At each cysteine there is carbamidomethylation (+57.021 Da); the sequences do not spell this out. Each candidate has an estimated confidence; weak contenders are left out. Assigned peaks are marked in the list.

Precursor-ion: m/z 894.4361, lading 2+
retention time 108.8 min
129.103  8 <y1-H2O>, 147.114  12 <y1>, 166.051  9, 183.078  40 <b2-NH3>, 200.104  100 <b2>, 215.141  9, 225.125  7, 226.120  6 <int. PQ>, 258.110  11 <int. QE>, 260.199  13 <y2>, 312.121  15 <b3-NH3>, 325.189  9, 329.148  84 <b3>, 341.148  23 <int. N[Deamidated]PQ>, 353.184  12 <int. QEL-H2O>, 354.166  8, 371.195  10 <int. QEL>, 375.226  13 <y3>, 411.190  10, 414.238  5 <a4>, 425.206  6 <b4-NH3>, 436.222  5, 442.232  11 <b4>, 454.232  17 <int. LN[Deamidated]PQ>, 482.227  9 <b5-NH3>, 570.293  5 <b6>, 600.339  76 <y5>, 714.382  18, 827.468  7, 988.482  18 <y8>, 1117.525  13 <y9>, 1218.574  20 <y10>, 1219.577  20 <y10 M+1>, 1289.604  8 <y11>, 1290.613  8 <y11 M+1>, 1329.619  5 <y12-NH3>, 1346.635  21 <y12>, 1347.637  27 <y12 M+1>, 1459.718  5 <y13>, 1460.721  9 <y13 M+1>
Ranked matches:
* AQELGATECLN[Deamidated]PQDLK 99%
Modified residues: deamidation on N11
Elemental formula: C74H122N20O29S
Precursor error: +9.5 ppm
Explained intensity: 88%
From protein: Alcohol dehydrogenase 6 (ADH6, P28332)
Protein positions: 233-248
Observed mass: 1786.858 Da
Residues the ladder does not order: A1-Q2, C9-N11, P12-Q13

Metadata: Source species: Homo sapiens. Conditions of this sample: method: Q Exactive, LC-MS/MS. Digestion protease: trypsin. For these spectra the fragmentation method was HCD.